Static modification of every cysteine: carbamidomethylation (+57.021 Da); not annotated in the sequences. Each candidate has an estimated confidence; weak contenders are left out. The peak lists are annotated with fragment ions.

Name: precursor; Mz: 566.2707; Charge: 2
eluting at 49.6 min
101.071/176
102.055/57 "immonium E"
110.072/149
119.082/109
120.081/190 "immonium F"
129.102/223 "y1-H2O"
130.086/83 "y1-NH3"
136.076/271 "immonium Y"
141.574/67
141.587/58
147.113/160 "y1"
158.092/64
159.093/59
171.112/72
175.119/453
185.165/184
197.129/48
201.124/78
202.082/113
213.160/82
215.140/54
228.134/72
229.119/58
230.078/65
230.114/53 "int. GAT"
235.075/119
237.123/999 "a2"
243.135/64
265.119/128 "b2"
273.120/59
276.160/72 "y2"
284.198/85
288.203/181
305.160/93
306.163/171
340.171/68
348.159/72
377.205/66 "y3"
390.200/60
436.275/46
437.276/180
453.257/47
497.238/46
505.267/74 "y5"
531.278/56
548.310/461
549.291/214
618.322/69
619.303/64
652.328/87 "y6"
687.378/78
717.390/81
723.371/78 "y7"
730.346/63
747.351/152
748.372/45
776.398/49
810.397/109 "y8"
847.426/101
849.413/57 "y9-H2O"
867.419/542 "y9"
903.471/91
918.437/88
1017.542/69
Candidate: TYGSAFGATEK [high]
PTMs: none
Formula: C50H74N12O18
Calculated mass: 1130.5244 Da
Explained intensity: 40%
Bond coverage: 8 of 10
Neutral mass: 1130.527 Da
Peptide ends: one end was not made by the enzyme

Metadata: Proteolysis was carried out with trypsin. Fragmentation: HCD.